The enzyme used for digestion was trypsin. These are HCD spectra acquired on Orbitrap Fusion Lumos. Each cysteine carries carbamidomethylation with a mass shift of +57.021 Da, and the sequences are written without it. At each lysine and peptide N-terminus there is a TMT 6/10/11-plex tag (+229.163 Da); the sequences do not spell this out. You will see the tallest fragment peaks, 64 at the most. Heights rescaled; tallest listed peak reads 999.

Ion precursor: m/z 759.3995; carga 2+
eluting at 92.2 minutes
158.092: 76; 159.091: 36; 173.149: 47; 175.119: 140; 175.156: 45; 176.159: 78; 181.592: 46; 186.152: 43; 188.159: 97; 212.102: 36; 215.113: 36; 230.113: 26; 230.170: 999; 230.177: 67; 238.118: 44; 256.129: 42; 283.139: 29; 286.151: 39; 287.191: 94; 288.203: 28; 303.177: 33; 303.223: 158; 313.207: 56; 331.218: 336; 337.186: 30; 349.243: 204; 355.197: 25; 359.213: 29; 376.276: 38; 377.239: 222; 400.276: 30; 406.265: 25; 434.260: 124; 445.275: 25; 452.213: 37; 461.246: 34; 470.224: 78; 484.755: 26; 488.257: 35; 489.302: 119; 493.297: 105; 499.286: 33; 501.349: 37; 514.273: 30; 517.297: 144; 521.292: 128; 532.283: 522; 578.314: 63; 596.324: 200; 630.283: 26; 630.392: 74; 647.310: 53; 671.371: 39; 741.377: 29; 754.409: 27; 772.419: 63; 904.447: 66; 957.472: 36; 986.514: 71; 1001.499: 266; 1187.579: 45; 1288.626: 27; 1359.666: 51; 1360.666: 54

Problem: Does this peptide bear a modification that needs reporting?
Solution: Modifications to report: none.

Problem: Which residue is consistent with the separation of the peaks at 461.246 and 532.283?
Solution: Gap of 71.037 observed, consistent with residue mass 71.037 for alanine (A).

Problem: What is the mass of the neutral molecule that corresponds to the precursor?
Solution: Multiplying (m/z − 1.00728) by 2 gives a neutral mass of 1516.784 Da.

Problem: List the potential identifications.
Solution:
1. TWPGTVDAGTAGR [99%]

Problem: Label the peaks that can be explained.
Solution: 158.092 [y1-NH3], 159.091 [immonium W], 175.119 [y1], 212.102 [internal AGT-H2O], 215.113 [y2-NH3], 230.113 [internal AGT], 230.170 [tag ion], 238.118 [internal PGT-H2O], 256.129 [internal PGT], 286.151 [y3-NH3], 303.177 [y3], 303.223 [a1], 331.218 [b1], 355.197 [internal PGTV], 461.246 [y5], 470.224 [internal PGTVD], 489.302 [a2], 499.286 [b2-H2O], 514.273 [y6-H2O], 517.297 [b2], 532.283 [y6], 630.283 [y7-NH3], 647.310 [y7], 671.371 [b4], 754.409 [b5-H2O], 772.419 [b5], 904.447 [y10], 986.514 [b7], 1001.499 [y11], 1187.579 [y12]

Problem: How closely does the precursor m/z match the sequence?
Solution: The computed m/z is 759.3991; the error is therefore +0.5 ppm.

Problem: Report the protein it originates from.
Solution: Scaffold attachment factor B2 (SAFB2, A0A5G2RHL1), residues 862 to 874 (not unique: other genes encoding it, 8).

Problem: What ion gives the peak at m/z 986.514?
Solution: Ion: b7. m/z: 986.514. Corresponds to the first 7 residues (TWPGTVD), charge 1+.